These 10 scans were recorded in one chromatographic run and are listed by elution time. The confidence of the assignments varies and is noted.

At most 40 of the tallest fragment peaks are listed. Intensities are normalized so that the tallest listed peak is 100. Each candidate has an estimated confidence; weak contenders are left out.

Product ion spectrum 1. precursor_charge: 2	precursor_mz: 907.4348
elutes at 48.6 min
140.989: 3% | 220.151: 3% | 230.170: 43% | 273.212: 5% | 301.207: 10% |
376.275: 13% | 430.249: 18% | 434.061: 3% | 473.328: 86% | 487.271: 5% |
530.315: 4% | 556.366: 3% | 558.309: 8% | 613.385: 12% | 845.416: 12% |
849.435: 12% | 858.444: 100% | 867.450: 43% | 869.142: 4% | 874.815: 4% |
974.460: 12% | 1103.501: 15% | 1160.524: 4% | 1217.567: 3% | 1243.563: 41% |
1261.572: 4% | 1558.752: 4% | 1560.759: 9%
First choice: (tmt)-AEGAGTEEEGT(ph)PK(tmt) - very high
Modifications: a TMT 6/10/11-plex tag on the N-terminus, phosphorylation on T11 and a TMT 6/10/11-plex tag on K13; Elemental formula: C67[13C]8H123N16[15N]2O31P; Monoisotopic mass: 1812.8548 Da; Precursor error: +0.1 ppm; Species: Mus musculus
Annotated peaks: cleaved tag at 230.170; a1 at 273.212; b1 at 301.207; y1 at 376.275; b2 at 430.249; y2 at 473.328; b3 at 487.271; a4 at 530.315; y3-H3PO4 at 556.366; b4 at 558.309; y4-H3PO4 at 613.385; b7 at 845.416; parent-H3PO4++ at 858.444; b8 at 974.460; b9 at 1103.501; b10 at 1160.524; b11-H3PO4 at 1243.563

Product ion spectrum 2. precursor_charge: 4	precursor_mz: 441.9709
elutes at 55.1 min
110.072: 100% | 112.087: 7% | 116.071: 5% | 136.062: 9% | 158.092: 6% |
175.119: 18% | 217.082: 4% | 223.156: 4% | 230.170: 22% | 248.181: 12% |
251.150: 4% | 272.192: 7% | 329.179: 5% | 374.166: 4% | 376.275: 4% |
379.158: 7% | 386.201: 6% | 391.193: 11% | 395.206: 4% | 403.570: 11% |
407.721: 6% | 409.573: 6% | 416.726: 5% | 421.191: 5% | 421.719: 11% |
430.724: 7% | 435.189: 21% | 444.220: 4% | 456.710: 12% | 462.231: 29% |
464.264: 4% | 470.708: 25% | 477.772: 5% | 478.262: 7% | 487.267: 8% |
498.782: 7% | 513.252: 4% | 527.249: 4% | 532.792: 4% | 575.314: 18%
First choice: (tmt)-S(ph)RSDNALHLASER - low / (tmt)-SRS(ph)DNALHLASER - low
Species: Mus musculus
Annotated peaks for the leading candidate: immonium H at 110.072; immonium R-NH3 at 112.087; y1-NH3 at 158.092; y1 at 175.119; internal SE at 217.082; internal LH-CO at 223.156; cleaved tag at 230.170; internal LH at 251.150; b4-H3PO4++ at 329.179; y3-NH3 at 374.166; b5-H3PO4++ at 386.201; y3 at 391.193; b6-H3PO4++ at 421.719; b5++ at 435.189; y4-H2O at 444.220; y4 at 462.231; b6++ at 470.708; b7-H3PO4++ at 478.262; b7++ at 527.249; y5 at 575.314

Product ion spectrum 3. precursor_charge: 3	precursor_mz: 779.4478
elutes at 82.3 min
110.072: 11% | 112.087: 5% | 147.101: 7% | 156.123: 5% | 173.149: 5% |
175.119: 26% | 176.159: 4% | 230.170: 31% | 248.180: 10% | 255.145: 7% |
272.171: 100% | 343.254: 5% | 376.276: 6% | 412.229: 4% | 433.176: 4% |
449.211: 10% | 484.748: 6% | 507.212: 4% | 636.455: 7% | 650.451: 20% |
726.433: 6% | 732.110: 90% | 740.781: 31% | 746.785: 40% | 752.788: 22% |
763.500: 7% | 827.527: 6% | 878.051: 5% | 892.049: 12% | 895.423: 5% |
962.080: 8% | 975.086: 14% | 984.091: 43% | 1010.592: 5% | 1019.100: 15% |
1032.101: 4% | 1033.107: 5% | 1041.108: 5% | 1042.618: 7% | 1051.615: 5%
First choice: (tmt)-IK(tmt)ELK(tmt)PEQETT(ph)PR - high / (tmt)-IK(tmt)ELK(tmt)PEQET(ph)TPR - very low
Modifications: a TMT 6/10/11-plex tag on the N-terminus, a TMT 6/10/11-plex tag on K2, a TMT 6/10/11-plex tag on K5 and phosphorylation on T11; Elemental formula: C92[13C]12H178N22[15N]3O32P; Monoisotopic mass: 2335.3121 Da; Precursor error: +4.1 ppm; Species: Mus musculus
Annotated peaks for the leading candidate: immonium R-NH3 at 112.087; y1 at 175.119; cleaved tag at 230.170; y2-NH3 at 255.145; y2 at 272.171; b1 at 343.254; b5++ at 650.451; parent-H3PO4+++ at 746.785; b7++ at 763.500; b8++ at 827.527; b9++ at 892.049; b11-H3PO4++ at 984.091

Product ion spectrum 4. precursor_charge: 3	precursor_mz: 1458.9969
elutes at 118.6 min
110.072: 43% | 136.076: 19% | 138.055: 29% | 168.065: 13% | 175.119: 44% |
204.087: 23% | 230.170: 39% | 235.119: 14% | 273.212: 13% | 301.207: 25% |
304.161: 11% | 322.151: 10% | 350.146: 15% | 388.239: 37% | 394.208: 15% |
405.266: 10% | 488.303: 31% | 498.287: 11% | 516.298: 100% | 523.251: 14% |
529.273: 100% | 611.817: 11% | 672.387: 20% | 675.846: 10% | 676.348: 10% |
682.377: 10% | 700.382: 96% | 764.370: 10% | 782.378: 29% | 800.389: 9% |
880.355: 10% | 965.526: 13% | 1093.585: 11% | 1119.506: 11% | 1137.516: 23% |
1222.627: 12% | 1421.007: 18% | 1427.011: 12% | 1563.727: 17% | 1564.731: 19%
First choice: (tmt)-ASQPSPPAQEAGYSTLAQSYTPDHPSELPEEPSS(ph)PQER - moderate / (tmt)-ASQPSPPAQEAGYSTLAQSYTPDHPSELPEEPS(ph)SPQER - very low
Species: Mus musculus
Annotated peaks for the leading candidate: immonium H at 110.072; immonium Y at 136.076; y1 at 175.119; cleaved tag at 230.170; internal HP at 235.119; a1 at 273.212; b1 at 301.207; y2 at 304.161; internal HPS at 322.151; internal PDH at 350.146; b2 at 388.239; internal PPAQ at 394.208; a3 at 488.303; b3-H2O at 498.287; b3 at 516.298; internal PPAQE at 523.251; y4 at 529.273; a5 at 672.387; b5-H2O at 682.377; b5 at 700.382; y7-H3PO4 at 782.378; y7 at 880.355; b8 at 965.526; b9 at 1093.585; y10-H3PO4 at 1137.516; b10 at 1222.627; y14-H3PO4 at 1563.727; y14-H3PO4 isotope at 1564.731

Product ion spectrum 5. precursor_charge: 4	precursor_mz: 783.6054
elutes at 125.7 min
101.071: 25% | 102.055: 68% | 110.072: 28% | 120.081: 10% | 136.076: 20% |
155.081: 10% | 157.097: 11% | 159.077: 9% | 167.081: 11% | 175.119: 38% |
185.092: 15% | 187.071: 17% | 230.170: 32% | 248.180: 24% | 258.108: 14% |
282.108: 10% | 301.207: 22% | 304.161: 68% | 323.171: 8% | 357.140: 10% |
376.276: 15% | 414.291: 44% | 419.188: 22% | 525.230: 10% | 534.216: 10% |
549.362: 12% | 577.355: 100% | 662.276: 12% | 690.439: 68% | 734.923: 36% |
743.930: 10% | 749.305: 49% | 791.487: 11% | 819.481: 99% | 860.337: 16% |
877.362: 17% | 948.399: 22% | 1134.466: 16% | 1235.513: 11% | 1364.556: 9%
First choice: (tmt)-ALYLEPSDGVS(ph)PTQETGEAQSQDDER - low / (tmt)-ALYLEPS(ph)DGVSPTQETGEAQSQDDER - very low / (tmt)-ALYLEPSDGVSPT(ph)QETGEAQSQDDER - very low
Species: Mus musculus
Annotated peaks for the leading candidate: immonium Q at 101.071; immonium E at 102.055; immonium Y at 136.076; internal GV at 157.097; internal TG at 159.077; internal PS-H2O at 167.081; y1 at 175.119; internal PS at 185.092; internal GE at 187.071; cleaved tag at 230.170; internal QE at 258.108; b1 at 301.207; y2 at 304.161; internal PSDG at 357.140; b2 at 414.291; y3 at 419.188; y4 at 534.216; a3 at 549.362; b3 at 577.355; y5 at 662.276; b4 at 690.439; y6 at 749.305; a5 at 791.487; b5 at 819.481; y7-NH3 at 860.337; y7 at 877.362; y8 at 948.399; y10 at 1134.466; y11 at 1235.513; y12 at 1364.556

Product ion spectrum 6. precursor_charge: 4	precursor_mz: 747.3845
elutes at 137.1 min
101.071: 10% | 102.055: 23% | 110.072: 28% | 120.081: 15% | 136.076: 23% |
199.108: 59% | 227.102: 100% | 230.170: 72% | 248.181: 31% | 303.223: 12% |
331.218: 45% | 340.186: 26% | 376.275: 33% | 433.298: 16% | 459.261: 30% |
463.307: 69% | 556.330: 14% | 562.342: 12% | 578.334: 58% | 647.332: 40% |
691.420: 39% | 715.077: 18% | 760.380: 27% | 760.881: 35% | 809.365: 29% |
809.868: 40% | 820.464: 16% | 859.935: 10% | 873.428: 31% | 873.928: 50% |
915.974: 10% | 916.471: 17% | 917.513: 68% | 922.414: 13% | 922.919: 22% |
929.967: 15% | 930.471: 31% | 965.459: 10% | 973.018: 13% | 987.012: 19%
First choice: (tmt)-TPQPC(cam)SRPAS(ph)PEPELLPELDSK(tmt) - moderate / (tmt)-TPQPC(cam)S(ph)RPASPEPELLPELDSK(tmt) - very low
Species: Mus musculus
Annotated peaks for the leading candidate: immonium Q at 101.071; immonium E at 102.055; internal PE-CO at 199.108; internal PE at 227.102; cleaved tag at 230.170; a1 at 303.223; b1 at 331.218; internal PEL at 340.186; y1 at 376.275; y6++ at 459.261; y2 at 463.307; b3 at 556.330; y3 at 578.334; b10-H3PO4++ at 647.332; y4 at 691.420; b12-H3PO4++ at 760.380; b12-H3PO4++ isotope at 760.881; b12++ at 809.365; b12++ isotope at 809.868; y5 at 820.464; b14-H3PO4++ at 873.428; b14-H3PO4++ isotope at 873.928; y6 at 917.513; b14++ at 922.414; b14++ isotope at 922.919; b15-H3PO4++ at 929.967; b15-H3PO4++ isotope at 930.471

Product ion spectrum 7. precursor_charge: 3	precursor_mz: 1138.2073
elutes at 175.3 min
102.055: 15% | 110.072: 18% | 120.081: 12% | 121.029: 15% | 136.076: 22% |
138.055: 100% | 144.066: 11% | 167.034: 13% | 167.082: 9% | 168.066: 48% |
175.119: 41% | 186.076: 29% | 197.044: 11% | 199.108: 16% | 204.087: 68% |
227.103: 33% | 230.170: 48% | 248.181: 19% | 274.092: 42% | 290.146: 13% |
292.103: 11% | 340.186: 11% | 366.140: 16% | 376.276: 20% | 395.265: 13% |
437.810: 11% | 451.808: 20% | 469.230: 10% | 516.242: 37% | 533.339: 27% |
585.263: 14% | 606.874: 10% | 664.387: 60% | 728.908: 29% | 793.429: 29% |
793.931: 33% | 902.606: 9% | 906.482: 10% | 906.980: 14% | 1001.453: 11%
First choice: (tmt)-K(tmt)TTLYFDEEPELEMESLTDS(ph)PEDR - very high
Modifications: a TMT 6/10/11-plex tag on the N-terminus, a TMT 6/10/11-plex tag on K1 and phosphorylation on S20; Elemental formula: C139[13C]8H229N30[15N]2O56PS; Monoisotopic mass: 3411.5723 Da; Precursor error: +8.1 ppm; Species: Mus musculus
Annotated peaks: immonium E at 102.055; immonium F at 120.081; immonium Y at 136.076; y1 at 175.119; cleaved tag at 230.170; y2 at 290.146; internal PEL at 340.186; b3++ at 395.265; b4++ at 451.808; internal EPEL at 469.230; y4 at 516.242; b5++ at 533.339; y5-H3PO4 at 585.263; b6++ at 606.874; b7++ at 664.387; b8++ at 728.908; b9++ at 793.429; b9++ isotope at 793.931; b4 at 902.606; b11++ at 906.482; b11++ isotope at 906.980; y9-H3PO4 at 1001.453

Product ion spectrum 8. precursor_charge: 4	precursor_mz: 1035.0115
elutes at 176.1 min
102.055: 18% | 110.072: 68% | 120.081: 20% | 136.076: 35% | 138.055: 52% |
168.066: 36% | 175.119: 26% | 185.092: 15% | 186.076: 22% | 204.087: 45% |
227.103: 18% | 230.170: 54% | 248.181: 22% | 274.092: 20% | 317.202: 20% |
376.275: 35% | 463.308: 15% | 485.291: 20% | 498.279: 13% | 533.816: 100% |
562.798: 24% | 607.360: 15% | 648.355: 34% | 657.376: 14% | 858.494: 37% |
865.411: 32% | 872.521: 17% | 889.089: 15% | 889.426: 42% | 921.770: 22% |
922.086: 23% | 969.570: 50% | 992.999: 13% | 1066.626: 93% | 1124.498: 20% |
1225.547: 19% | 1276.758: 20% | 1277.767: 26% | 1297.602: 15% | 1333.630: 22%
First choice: (tmt)-SPSFPIHEEDEEK(tmt)LS(ph)EDS(ph)DAPLPPSGVELVLR - high
Modifications: a TMT 6/10/11-plex tag on the N-terminus, a TMT 6/10/11-plex tag on K13, phosphorylation on S15 and phosphorylation on S18; Elemental formula: C170[13C]8H282N40[15N]2O66P2; Monoisotopic mass: 4135.9686 Da; Precursor error: +11.7 ppm; Species: Mus musculus
Annotated peaks: immonium E at 102.055; immonium H at 110.072; immonium F at 120.081; y1 at 175.119; internal PS at 185.092; cleaved tag at 230.170; b1 at 317.202; y9++ at 485.291; b7++ at 498.279; y10++ at 533.816; b8++ at 562.798; b4 at 648.355; b6 at 858.494; y8 at 872.521; y9 at 969.570; y10 at 1066.626; y12 at 1276.758; y12 isotope at 1277.767

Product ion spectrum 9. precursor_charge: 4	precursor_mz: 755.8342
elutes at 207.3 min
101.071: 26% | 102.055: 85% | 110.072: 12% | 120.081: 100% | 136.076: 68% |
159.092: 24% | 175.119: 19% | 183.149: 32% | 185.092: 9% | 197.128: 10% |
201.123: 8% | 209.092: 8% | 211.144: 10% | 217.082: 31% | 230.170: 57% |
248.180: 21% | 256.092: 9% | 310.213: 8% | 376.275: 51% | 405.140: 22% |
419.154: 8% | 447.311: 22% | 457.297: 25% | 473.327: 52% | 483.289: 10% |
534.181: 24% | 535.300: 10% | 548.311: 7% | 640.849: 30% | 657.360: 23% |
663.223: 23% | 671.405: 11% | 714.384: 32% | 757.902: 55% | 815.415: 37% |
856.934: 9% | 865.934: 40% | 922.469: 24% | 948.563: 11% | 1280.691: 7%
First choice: (ac)-SGS(ph)YDEASEEITDSFWEVGNYK(tmt)R - low / (ac)-S(ph)GSYDEASEEITDSFWEVGNYK(tmt)R - low
Species: Mus musculus
Annotated peaks for the leading candidate: a1 at 102.055; immonium F at 120.081; immonium Y at 136.076; immonium W at 159.092; y1 at 175.119; internal SE at 217.082; cleaved tag at 230.170; b3-H3PO4 at 256.092; b4-H3PO4 at 419.154; y6++ at 483.289; b5-H3PO4 at 534.181; y8++ at 640.849; b6-H3PO4 at 663.223; y9++ at 714.384; y10++ at 757.902; y11++ at 815.415; y12-H2O++ at 856.934; y12++ at 865.934; y13++ at 922.469; y8 at 1280.691

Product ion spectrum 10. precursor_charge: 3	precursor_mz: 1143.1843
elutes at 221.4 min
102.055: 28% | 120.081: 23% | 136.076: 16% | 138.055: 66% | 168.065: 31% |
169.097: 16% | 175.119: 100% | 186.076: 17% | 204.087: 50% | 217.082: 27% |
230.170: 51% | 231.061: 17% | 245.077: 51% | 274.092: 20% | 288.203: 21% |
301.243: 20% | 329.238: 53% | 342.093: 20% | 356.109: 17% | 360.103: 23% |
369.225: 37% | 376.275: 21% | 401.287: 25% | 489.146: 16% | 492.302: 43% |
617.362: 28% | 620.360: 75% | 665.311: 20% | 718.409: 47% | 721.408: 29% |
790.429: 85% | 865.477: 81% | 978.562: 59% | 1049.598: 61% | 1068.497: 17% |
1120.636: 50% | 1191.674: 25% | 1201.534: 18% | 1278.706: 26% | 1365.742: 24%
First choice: (tmt)-VYQTS(ph)PTDEDEEDDESSAAALFTSELLR - very high
Modifications: a TMT 6/10/11-plex tag on the N-terminus and phosphorylation on S5; Elemental formula: C139[13C]4H221N33[15N]O61P; Monoisotopic mass: 3426.5079 Da; Precursor error: +6.8 ppm; Species: Mus musculus
Annotated peaks: immonium E at 102.055; immonium F at 120.081; immonium Y at 136.076; y1 at 175.119; internal TD at 217.082; cleaved tag at 230.170; internal DD at 231.061; internal DE at 245.077; y2 at 288.203; a1 at 301.243; b1 at 329.238; internal DED-H2O at 342.093; internal DED at 360.103; y3 at 401.287; internal DEDE at 489.146; b2 at 492.302; y5 at 617.362; b3 at 620.360; y6 at 718.409; b4 at 721.408; b5-H3PO4 at 790.429; y7 at 865.477; y8 at 978.562; y9 at 1049.598; b7-H2O at 1068.497; y10 at 1120.636; y11 at 1191.674; b8 at 1201.534; y12 at 1278.706; y13 at 1365.742

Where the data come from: The specimen is from Mus musculus. Sample details: method: TMT labelled, phosphopeptide enrichment, LC-MS/MS. Digestion: trypsin. Fragmentation type: HCD.